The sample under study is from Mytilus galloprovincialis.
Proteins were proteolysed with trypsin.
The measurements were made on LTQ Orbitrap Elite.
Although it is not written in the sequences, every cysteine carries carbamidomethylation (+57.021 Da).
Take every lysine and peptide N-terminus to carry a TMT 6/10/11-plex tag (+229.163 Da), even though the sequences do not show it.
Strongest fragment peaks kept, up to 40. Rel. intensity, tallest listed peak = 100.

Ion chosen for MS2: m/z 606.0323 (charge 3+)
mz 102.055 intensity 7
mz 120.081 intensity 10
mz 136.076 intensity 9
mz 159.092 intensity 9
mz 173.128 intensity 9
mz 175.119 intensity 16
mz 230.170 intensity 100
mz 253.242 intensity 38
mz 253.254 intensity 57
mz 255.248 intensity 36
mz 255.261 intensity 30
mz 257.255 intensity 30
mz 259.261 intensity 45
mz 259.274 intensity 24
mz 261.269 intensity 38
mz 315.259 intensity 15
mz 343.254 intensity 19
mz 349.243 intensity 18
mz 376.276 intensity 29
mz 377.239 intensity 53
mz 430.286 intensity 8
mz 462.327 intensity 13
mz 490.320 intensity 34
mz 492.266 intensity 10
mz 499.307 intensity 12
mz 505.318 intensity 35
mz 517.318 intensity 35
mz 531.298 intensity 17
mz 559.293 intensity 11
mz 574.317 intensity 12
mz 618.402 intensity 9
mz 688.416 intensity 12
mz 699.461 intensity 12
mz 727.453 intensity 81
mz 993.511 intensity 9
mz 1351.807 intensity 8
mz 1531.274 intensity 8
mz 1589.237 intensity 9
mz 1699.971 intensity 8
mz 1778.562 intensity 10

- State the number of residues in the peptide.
  Length: 13 residues.

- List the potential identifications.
  VTSPLIEAASIEK
Certainty: firm

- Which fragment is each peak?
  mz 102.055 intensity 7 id imm E
mz 120.081 intensity 10 id ?
mz 136.076 intensity 9 id ?
mz 159.092 intensity 9 id ?
mz 173.128 intensity 9 id ?
mz 175.119 intensity 16 id ?
mz 230.170 intensity 100 id intact tag
mz 253.242 intensity 38 id ?
mz 253.254 intensity 57 id ?
mz 255.248 intensity 36 id ?
mz 255.261 intensity 30 id ?
mz 257.255 intensity 30 id ?
mz 259.261 intensity 45 id ?
mz 259.274 intensity 24 id ?
mz 261.269 intensity 38 id ?
mz 315.259 intensity 15 id ?
mz 343.254 intensity 19 id ?
mz 349.243 intensity 18 id ?
mz 376.276 intensity 29 id y1
mz 377.239 intensity 53 id ?
mz 430.286 intensity 8 id b2
mz 462.327 intensity 13 id ?
mz 490.320 intensity 34 id ?
mz 492.266 intensity 10 id ?
mz 499.307 intensity 12 id b3-H2O
mz 505.318 intensity 35 id y2
mz 517.318 intensity 35 id b3
mz 531.298 intensity 17 id ?
mz 559.293 intensity 11 id ?
mz 574.317 intensity 12 id ?
mz 618.402 intensity 9 id y3
mz 688.416 intensity 12 id ?
mz 699.461 intensity 12 id a5
mz 727.453 intensity 81 id b5
mz 993.511 intensity 9 id ?
mz 1351.807 intensity 8 id ?
mz 1531.274 intensity 8 id ?
mz 1589.237 intensity 9 id ?
mz 1699.971 intensity 8 id ?
mz 1778.562 intensity 10 id ?

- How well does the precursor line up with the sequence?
  The theoretical m/z is 606.0326, which gives an error of -0.5 ppm.

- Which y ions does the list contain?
  y1, y2 and y3.

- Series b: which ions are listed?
  b2, b3 and b5.